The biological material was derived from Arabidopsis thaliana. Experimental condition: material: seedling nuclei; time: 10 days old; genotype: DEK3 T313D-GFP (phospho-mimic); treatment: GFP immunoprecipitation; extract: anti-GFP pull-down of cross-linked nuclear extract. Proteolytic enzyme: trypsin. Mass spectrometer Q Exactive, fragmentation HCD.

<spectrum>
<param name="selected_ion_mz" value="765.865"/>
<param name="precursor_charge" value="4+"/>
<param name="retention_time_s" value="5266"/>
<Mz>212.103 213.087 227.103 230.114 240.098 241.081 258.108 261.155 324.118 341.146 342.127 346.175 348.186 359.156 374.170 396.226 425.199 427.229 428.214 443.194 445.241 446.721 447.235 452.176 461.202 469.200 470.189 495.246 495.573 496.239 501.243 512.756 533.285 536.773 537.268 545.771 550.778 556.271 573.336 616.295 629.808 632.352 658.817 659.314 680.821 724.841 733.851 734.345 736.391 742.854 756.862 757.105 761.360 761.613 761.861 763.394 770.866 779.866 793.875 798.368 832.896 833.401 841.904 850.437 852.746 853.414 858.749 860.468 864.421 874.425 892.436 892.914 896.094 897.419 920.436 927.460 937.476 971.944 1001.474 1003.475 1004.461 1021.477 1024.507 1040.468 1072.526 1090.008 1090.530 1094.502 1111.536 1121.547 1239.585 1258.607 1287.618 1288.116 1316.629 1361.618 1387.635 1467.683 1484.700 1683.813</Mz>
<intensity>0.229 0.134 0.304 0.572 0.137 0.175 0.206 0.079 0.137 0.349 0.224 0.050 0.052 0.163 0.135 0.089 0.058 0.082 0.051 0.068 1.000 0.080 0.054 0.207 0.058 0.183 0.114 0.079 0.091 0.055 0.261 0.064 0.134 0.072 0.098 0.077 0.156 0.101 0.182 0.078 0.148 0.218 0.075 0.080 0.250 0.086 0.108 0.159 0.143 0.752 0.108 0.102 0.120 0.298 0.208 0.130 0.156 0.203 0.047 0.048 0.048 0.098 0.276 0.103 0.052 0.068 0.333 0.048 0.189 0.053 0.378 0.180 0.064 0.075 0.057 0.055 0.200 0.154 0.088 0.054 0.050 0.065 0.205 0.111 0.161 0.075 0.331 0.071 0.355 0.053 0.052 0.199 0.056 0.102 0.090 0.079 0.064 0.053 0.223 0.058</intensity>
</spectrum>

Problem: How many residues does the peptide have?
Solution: It has 27 residues.

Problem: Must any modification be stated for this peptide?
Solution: No, there is none to report.

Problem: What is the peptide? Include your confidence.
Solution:
#1 QETQPGIQHVMEPTPEFSSSNYKPSNK	99%

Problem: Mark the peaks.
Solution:
EP internal: 227.103
a(2): 230.114
b(2)-H2O: 240.098
b(2)-NH3: 241.081
b(2): 258.108
y(2): 261.155
b(3)-H2O: 341.146
b(3)-NH3: 342.127
y(3): 348.186
b(3): 359.156
PEF internal: 374.170
QPGI internal: 396.226
EPTP internal: 425.199
y(4)-H2O: 427.229
y(4)-NH3: 428.214
y(4): 445.241
SSNY internal: 452.176
PEFS internal: 461.202
b(4)-H2O: 469.200
b(4)-NH3: 470.189
y(13)+++: 495.573
b(9)-H2O++: 501.243
y(9)++: 512.756
PGIQH internal: 533.285
b(10)-H2O++: 550.778
y(10)++: 556.271
y(5): 573.336
b(11)-H2O++: 616.295
y(11)++: 629.808
PGIQHV internal: 632.352
b(12)-H2O++: 680.821
y(13)-H2O++: 733.851
y(13)-NH3++: 734.345
y(6): 736.391
y(13)++: 742.854
p-H2O++++: 761.360
p-NH3++++: 761.613
p-NH3++++ iso1: 761.861
b(14)-H2O++: 779.866
y(15)-H2O++: 832.896
y(15)++: 841.904
y(7): 850.437
y(23)+++: 858.749
b(8)-H2O: 864.421
b(16)-H2O++: 892.914
y(16)-H2O++: 897.419
y(8): 937.476
y(17)++: 971.944
b(9)-H2O: 1001.474
y(18)++: 1021.477
y(9): 1024.507
y(19)++: 1090.008
y(10)-NH3: 1094.502
y(10): 1111.536
y(11): 1258.607
y(23)++: 1287.618
y(23)++ iso1: 1288.116
b(12)-NH3: 1361.618
y(12): 1387.635
y(13)-NH3: 1467.683
y(13): 1484.700